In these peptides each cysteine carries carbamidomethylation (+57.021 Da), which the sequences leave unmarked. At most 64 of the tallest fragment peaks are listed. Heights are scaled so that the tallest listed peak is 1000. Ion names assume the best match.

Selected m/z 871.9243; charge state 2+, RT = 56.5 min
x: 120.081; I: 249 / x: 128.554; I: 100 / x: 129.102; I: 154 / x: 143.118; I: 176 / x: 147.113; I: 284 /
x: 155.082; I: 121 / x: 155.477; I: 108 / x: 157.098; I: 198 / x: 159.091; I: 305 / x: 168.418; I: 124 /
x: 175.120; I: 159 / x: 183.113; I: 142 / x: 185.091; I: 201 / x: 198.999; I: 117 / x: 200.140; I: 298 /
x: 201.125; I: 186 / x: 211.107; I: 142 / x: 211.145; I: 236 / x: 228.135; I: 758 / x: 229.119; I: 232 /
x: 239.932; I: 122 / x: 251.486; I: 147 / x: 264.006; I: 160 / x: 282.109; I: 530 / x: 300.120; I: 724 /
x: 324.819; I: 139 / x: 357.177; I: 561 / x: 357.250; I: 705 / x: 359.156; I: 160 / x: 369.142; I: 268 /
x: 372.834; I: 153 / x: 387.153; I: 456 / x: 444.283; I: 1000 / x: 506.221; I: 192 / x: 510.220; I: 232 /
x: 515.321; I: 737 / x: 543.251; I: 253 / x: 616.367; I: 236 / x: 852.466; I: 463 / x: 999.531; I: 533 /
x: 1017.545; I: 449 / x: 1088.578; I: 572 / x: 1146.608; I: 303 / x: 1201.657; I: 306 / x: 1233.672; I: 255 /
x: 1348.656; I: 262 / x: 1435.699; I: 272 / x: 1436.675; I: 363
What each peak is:
147.113 y1
357.250 y3
444.283 y4
852.466 y7
999.531 y8
1146.608 y9
1348.656 y11
1435.699 y12
211.107 b2
510.220 b5
129.102 y1-H2O
183.113 a2
282.109 int. PSD-H2O
300.120 int. PSD
387.153 int. PSDS
120.081 Imm-F
Proposed peptides:
1) [Gln->pyro-Glu]-QVPSDSFFNFFSPLK - 99%
Mods: cyclisation to pyroglutamate on the N-terminus
Molecular formula: C85H115N17O23
Share of listed intensity explained: 43%
Bond coverage: 10 of 14
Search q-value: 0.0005
Taxon: Sus scrofa
Order not fixed by the main ion series: Q1-V2, N9-F11, P13-L14
Likely interfering peptide: NLEWIAGGTWTPSALK/2 at m/z 872.46, with b2 228.135, b3 357.177, y5 515.321, y6 616.367, y10 1017.545, y11 1088.578, y12 1201.657

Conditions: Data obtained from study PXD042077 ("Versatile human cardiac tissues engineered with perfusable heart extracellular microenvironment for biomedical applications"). Species: Sus scrofa domesticus. Porcine hearts decellularized and processed to ECM hydrogel; bottom-up proteomics digestion; LC-MS/MS on Q Exactive HF. Sample conditions: material: decellularized heart extracellular matrix hydrogel. Proteolysis: trypsin. Instrument: Q Exactive HF, HCD.